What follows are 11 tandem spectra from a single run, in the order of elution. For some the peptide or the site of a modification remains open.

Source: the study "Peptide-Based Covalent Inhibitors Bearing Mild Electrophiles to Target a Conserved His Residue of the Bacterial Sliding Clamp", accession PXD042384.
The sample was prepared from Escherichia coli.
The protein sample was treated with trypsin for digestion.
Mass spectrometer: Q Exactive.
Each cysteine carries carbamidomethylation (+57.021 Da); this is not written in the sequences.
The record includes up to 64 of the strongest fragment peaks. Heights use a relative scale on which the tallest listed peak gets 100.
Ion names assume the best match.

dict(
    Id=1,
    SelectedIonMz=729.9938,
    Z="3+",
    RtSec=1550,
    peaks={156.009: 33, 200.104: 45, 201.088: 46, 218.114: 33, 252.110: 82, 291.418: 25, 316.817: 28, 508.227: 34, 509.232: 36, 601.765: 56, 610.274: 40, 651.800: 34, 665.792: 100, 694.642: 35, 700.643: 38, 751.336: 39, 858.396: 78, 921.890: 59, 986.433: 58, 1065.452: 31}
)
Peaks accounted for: 218.114 y2+ +QA, 858.396 y8+, 252.110 b2+ +HN, 508.227 b4+ +QQ, 1065.452 b9+, 601.765 b10++ +H, 665.792 b11++ +Q, 921.890 b16++, 200.104 y2-H2O+, 201.088 y2-NH3+
Likeliest peptide: HNQQPTETEHQPGNEDKQA (confidence 90%)

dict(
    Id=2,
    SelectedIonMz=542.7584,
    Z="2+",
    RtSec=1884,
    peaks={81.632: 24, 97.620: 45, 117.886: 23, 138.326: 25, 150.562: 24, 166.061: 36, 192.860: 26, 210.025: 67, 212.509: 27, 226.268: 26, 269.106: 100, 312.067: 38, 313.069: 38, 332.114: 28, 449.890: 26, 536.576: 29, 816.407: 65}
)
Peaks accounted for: 816.407 y7+, 269.106 b2+ +MH
Likeliest peptide: MHPDQDTLK (confidence 60%)

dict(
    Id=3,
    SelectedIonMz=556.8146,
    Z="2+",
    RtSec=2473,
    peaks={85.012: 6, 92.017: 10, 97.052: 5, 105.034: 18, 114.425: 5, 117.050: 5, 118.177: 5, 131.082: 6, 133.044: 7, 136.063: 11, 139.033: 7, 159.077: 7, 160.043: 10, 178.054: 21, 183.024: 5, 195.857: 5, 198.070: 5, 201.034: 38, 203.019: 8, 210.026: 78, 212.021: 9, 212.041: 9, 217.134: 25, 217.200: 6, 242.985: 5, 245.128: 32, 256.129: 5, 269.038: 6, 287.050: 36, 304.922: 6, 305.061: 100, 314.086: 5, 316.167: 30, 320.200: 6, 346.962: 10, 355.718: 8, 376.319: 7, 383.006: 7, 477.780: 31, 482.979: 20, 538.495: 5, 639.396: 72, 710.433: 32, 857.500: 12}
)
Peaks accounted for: 639.396 y6+, 320.200 y6++, 710.433 y7+ +A, 355.718 y7++, 857.500 y8+ +F, 477.780 y9++ +P, 159.077 b2+ +SA, 256.129 b3+ +P, 131.082 a2+, 316.167 APF internal
Likeliest peptide: SAPFAPAARPK (confidence 90%)

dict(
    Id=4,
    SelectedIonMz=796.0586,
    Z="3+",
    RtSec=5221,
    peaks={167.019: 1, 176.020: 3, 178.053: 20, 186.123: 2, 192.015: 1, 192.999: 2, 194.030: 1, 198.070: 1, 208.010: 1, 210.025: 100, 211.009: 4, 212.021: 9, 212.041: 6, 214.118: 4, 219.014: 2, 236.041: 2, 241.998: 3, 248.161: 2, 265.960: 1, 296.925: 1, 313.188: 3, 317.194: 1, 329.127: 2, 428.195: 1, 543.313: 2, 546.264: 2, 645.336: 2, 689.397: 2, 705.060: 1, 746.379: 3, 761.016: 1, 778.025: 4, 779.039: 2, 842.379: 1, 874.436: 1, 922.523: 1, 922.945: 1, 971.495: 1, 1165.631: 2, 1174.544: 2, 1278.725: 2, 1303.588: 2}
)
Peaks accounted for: 317.194 y3+ +AAR, 546.264 y5+ +ND, 645.336 y6+ +V, 746.379 y7+ +T, 874.436 y8+ +Q, 1174.544 y11+ +GDQ, 1303.588 y12+ +E, 543.313 b5+
Likeliest peptide: LKDSVPCAVIEGDQQTVNDAAR (confidence 90%)

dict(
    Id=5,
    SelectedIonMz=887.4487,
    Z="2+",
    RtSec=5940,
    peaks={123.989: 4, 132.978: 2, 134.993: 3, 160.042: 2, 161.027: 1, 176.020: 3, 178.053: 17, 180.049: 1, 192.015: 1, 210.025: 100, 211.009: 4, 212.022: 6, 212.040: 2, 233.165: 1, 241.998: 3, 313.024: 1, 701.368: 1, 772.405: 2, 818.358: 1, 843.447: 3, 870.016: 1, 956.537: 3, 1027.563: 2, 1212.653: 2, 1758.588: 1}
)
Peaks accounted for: 701.368 y7+, 772.405 y8+ +A, 843.447 y9+ +A, 956.537 y10+ +L, 1027.563 y11+ +A, 1212.653 y13+ +GQ, 818.358 b8+, 233.165 a2+
Likeliest peptide: FLDADGQALAANGGNLAR (confidence 90%)

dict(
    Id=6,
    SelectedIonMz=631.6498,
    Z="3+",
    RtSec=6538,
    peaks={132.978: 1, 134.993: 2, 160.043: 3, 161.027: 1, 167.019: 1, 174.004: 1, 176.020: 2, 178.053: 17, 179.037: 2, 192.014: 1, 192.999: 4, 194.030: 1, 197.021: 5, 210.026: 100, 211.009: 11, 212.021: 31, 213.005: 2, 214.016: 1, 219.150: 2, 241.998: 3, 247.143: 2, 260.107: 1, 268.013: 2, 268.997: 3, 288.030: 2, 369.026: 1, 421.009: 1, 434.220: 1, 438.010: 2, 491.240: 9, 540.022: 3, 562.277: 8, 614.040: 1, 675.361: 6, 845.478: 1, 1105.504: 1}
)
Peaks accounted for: 434.220 y4+, 491.240 y5+ +G, 562.277 y6+ +A, 675.361 y7+ +I, 845.478 y9+ +GI, 247.143 b2+ +VF, 1105.504 b11+, 219.150 a2+
Likeliest peptide: VFMQPASEGTGIIAGGAMR (confidence 90%)

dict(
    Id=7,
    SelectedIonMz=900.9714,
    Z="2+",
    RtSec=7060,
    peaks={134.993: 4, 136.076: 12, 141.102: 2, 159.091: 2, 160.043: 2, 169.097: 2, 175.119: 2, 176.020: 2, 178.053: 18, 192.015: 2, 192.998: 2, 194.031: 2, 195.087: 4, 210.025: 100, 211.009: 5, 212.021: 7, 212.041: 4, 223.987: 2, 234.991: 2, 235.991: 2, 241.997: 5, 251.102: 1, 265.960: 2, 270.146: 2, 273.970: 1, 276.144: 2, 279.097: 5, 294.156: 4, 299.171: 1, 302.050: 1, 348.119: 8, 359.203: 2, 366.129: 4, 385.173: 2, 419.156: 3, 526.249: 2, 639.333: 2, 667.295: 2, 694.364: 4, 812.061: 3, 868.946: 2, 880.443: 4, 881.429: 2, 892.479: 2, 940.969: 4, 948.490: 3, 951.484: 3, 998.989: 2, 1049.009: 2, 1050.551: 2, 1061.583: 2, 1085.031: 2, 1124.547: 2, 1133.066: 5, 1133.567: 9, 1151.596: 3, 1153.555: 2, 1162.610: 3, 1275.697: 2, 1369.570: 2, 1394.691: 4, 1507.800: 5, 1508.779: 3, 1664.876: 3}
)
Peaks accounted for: 175.119 y1+ +R, 359.203 y3+ +PS, 948.490 y8+, 1061.583 y9+ +L, 1162.610 y10+ +T, 1275.697 y11+ +L, 1507.800 y13+ +TM, 195.087 b2+ +HG, 294.156 b3+ +V, 526.249 b5+ +TM, 639.333 b6+ +L, 276.144 b3-H2O+, 892.479 precursor-NH3++, 136.076 imm(Y)
Likeliest peptide: HGVTMLTLGQYLQPSR (confidence 90%)
Probably co-isolated: YDSAPATDGSGTALGWTVAWKNNYR/3 at m/z 901.09, with 279.097 b2+, 366.129 b3+, 694.364 y5+, 880.443 y6+, 951.484 y7+, 1050.551 y8+, 1151.596 y9+, 1394.691 y11+

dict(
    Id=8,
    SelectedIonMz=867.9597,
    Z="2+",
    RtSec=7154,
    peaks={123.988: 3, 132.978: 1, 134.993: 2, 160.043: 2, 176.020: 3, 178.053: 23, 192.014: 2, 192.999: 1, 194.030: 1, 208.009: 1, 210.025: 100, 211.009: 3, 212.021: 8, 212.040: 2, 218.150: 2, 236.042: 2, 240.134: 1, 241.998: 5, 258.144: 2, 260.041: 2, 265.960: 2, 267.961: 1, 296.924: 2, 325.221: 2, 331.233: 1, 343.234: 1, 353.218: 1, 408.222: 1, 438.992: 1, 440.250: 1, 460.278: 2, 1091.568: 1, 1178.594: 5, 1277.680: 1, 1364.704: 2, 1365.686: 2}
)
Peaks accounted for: 218.150 y2+ +AK, 331.233 y3+ +I, 460.278 y4+ +E, 1091.568 y9+, 1178.594 y10+ +S, 1277.680 y11+ +V, 1364.704 y12+ +S, 258.144 b3+ +VGT, 240.134 b3-H2O+, 353.218 b4-H2O+, 440.250 b5-H2O+
Likeliest peptide: VGTLSVSQMQMIEIAK (confidence 90%)

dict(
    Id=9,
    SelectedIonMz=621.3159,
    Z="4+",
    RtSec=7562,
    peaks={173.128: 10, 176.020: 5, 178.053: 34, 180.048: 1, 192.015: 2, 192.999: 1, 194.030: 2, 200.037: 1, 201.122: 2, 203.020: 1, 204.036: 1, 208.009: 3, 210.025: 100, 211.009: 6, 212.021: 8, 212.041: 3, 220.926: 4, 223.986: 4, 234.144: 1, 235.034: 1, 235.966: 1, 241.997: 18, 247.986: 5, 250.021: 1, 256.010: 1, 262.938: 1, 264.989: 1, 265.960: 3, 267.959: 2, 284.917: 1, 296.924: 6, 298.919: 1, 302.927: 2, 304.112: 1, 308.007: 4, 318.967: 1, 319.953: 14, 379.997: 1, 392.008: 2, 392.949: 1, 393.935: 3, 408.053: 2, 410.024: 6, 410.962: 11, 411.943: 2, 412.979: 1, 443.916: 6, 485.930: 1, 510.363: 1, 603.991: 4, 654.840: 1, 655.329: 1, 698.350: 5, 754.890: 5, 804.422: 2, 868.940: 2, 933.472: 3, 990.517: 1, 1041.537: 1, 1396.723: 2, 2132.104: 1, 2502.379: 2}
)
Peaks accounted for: 234.144 y2+ +SK, 654.840 y12++, 698.350 y13++ +S, 754.890 y14++ +L, 804.422 y15++ +V, 868.940 y16++ +E, 933.472 y17++ +E, 201.122 b2+ +SL, 173.128 a2+
Likeliest peptide: SLSDTLEEVLSSSGEKSKEELSK (confidence 90%)

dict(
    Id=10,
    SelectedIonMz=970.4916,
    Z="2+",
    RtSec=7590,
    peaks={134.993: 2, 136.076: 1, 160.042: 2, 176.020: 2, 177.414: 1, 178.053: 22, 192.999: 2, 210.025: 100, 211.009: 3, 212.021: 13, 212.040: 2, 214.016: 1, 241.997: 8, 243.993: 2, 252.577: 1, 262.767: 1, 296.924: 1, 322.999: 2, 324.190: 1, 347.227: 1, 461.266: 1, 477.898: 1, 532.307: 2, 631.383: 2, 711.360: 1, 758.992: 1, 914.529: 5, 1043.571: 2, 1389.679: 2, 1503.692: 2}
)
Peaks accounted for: 347.227 y3+ +TVK, 461.266 y4+ +N, 532.307 y5+ +A, 631.383 y6+ +V, 914.529 y9+ +PSV, 1043.571 y10+ +E, 1389.679 y13+ +CGE, 1503.692 y14+ +N, 324.190 b3+ +[Gln->pyro-Glu]-QIV, 711.360 b6+ +LNC
Likeliest peptide: [Gln->pyro-Glu]-QIVLNCGEEPSVVANTVK (confidence 90%)

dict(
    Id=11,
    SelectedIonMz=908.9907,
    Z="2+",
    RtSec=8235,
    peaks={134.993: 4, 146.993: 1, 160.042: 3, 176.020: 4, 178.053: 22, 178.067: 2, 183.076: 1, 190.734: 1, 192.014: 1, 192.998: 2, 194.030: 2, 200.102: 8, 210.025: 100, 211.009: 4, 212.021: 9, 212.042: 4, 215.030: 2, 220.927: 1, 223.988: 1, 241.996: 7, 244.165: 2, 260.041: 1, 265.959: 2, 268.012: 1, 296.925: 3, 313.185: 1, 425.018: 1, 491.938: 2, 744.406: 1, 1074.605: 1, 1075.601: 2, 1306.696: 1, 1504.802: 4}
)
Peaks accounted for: 244.165 y2+ +PK, 1074.605 y10+, 1306.696 y12+ +TM, 1504.802 y14+ +PT, 200.102 b2+ +AQ, 313.185 b3+ +L, 183.076 b2-NH3+, 1075.601 y10+ iso1
Likeliest peptide: AQLPTTMTLMALGMLPK (confidence 90%)